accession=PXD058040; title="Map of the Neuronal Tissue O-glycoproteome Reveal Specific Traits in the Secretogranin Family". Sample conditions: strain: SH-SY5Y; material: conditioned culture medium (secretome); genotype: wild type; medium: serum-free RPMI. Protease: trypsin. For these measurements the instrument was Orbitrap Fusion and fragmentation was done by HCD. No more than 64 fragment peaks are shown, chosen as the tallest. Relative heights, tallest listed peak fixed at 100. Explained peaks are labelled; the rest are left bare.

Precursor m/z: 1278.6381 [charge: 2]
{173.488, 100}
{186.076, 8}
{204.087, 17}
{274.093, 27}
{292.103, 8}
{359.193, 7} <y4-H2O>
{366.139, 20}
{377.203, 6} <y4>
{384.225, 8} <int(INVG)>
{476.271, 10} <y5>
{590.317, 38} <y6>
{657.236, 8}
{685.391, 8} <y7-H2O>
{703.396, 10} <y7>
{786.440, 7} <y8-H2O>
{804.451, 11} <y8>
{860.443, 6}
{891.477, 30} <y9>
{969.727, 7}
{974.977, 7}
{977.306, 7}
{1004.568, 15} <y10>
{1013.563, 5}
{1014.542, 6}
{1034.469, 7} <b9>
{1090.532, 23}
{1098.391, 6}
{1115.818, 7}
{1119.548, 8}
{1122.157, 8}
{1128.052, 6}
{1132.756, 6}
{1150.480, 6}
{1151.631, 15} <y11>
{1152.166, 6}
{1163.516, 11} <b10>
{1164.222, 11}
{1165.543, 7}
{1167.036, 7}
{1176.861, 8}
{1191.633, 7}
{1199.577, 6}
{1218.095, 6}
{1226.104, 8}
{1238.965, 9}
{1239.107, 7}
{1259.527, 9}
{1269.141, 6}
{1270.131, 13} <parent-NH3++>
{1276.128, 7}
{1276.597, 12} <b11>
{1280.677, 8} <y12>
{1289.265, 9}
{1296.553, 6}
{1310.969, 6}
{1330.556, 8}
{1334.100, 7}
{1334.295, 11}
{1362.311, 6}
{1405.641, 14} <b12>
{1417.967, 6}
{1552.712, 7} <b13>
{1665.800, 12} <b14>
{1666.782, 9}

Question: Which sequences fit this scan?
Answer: LEGLTDEFEELEFLSTINVGLTS (prob. 0.99)

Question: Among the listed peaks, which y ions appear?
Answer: y4, y5, y6, y7, y8, y9, y10, y11 and y12.